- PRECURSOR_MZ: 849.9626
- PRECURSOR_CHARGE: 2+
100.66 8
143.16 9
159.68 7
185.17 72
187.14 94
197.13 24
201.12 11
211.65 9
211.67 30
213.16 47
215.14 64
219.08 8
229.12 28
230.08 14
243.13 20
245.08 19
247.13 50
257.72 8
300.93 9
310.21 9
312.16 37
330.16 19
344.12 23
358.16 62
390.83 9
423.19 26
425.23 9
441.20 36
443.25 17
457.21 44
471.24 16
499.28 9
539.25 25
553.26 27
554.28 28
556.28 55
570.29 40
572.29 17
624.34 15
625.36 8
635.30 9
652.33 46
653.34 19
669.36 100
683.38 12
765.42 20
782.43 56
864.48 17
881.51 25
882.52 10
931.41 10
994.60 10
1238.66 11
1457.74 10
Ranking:
1. VIDNNIIVLEDLTLD, probability 0.99
Elemental formula: C75H127N17O27
Theoretical neutral mass: 1697.9087 Da
Explained intensity: 66%
Cleavages seen: 8 of 14
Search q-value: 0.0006
Source protein: Large ribosomal subunit protein uL4 (rplD, P42921)
Protein positions: 118-132
Organism: Bacillus subtilis
Observed mass: 1697.911 Da
Cleavage: one end was not made by the enzyme
Peak annotations: 185.17 -> a2, 187.14 -> internal LT-CO, 197.13 -> internal LT-H2O, 213.16 -> b2, 215.14 -> internal LT, 229.12 -> y2-H2O, 230.08 -> internal DN, 243.13 -> internal LE, 245.08 -> internal ED, 247.13 -> y2, 330.16 -> y3-H2O, 344.12 -> internal DNN, 358.16 -> internal LED, 443.25 -> y4-H2O, 471.24 -> internal LEDL, 539.25 -> b5-NH3, 556.28 -> b5, 652.33 -> b6-NH3, 669.36 -> b6, 765.42 -> b7-NH3, 782.43 -> b7, 864.48 -> b8-NH3, 881.51 -> b8, 994.60 -> b9, 1238.66 -> b11

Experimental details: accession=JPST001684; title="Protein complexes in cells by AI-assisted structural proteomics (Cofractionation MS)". Organism of origin: Bacillus subtilis subsp. subtilis str. 168. Sample conditions: strain: 168. Digested with trypsin. Spectra were acquired on Q Exactive.